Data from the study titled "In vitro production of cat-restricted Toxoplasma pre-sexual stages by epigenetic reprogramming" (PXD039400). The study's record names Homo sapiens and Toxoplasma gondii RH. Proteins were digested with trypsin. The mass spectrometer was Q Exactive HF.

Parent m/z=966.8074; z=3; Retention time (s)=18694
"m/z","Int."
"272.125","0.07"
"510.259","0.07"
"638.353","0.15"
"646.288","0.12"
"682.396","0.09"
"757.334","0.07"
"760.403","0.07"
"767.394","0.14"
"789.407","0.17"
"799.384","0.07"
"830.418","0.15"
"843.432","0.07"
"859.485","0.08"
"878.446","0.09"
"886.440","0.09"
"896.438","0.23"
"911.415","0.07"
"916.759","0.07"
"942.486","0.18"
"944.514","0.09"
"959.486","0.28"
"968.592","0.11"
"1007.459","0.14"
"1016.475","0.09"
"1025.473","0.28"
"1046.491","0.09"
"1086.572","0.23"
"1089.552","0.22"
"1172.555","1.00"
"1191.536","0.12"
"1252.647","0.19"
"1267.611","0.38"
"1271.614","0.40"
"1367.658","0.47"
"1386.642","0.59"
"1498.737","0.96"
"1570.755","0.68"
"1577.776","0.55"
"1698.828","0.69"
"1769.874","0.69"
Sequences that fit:
#1 AVAEALM[Oxidation]ANELAGAALDVFEEEKEFSK (confidence 90%)
Modified residues: oxidation on M7
Elemental formula: C127H200N30O45S
Intensity explained: 55%
Bond coverage: 12 of 26
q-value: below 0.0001
Source protein: D-3-phosphoglycerate dehydrogenase (BN1205_091750, B9PNE7)
Location: 252-278
Organism: Toxoplasma gondii
Observed mass: 2897.400 Da
Fragment annotation:
1172.555: y9
1769.874: y16
1698.828: y15
1570.755: y13
1386.642: y11
1367.658: b26-H2O++
1271.614: y10
1025.473: y8
896.438: y7
638.353: y5
1007.459: y8-H2O
767.394: y6
1016.475: b10
510.259: y4
272.125: int AEA